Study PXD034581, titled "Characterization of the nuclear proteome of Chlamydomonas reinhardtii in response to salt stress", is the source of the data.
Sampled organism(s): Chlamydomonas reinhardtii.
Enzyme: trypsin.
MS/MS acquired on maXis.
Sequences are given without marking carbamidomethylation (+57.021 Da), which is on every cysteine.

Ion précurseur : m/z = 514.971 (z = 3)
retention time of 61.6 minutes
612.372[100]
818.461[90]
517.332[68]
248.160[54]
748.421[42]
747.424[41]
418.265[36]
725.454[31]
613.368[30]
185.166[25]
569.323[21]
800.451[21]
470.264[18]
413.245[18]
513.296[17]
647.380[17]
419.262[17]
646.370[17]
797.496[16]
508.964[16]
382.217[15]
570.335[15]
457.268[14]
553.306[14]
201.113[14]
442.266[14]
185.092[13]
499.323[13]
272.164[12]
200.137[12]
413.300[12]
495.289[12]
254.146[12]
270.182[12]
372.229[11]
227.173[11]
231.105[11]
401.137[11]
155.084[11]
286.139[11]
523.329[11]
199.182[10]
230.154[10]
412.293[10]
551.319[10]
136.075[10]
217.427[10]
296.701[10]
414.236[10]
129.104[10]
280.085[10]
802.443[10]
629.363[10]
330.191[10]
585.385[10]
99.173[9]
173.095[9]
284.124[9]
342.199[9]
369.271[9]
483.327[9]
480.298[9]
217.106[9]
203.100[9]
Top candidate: AKLVEAIATEVGLTK [confident]
PTMs: none | Molecular formula: C69H123N17O22 | Theoretical neutral mass: 1541.9029 Da | Explained intensity: 46% | Source protein: Uncharacterized protein (CHLRE_06g285401v5, A0A2K3DPX1) | Position in protein: 42-56
Ions assigned:
612.372[100] "b6"
818.461[90] "y8"
517.332[68] "y5"
248.160[54] "y2"
748.421[42] "unknown"
747.424[41] "y7"
418.265[36] "y4"
725.454[31] "b7"
613.368[30] "unknown"
185.166[25] "unknown"
569.323[21] "unknown"
800.451[21] "y8-H2O"
470.264[18] "unknown"
413.245[18] "unknown"
513.296[17] "unknown"
647.380[17] "unknown"
419.262[17] "unknown"
646.370[17] "y6"
797.496[16] "unknown"
508.964[16] "unknown"
382.217[15] "unknown"
570.335[15] "unknown"
457.268[14] "y9-H2O++"
553.306[14] "unknown"
201.113[14] "unknown"
442.266[14] "unknown"
185.092[13] "unknown"
499.323[13] "y5-H2O"
272.164[12] "unknown"
200.137[12] "b2"
413.300[12] "unknown"
495.289[12] "unknown"
254.146[12] "unknown"
270.182[12] "int VGL"
372.229[11] "unknown"
227.173[11] "unknown"
231.105[11] "unknown"
401.137[11] "unknown"
155.084[11] "unknown"
286.139[11] "int EVG"
523.329[11] "unknown"
199.182[10] "unknown"
230.154[10] "unknown"
412.293[10] "b4"
551.319[10] "unknown"
136.075[10] "unknown"
217.427[10] "unknown"
296.701[10] "unknown"
414.236[10] "unknown"
129.104[10] "unknown"
280.085[10] "unknown"
802.443[10] "unknown"
629.363[10] "unknown"
330.191[10] "unknown"
585.385[10] "unknown"
99.173[9] "unknown"
173.095[9] "unknown"
284.124[9] "unknown"
342.199[9] "int LVE"
369.271[9] "unknown"
483.327[9] "unknown"
480.298[9] "unknown"
217.106[9] "unknown"
203.100[9] "unknown"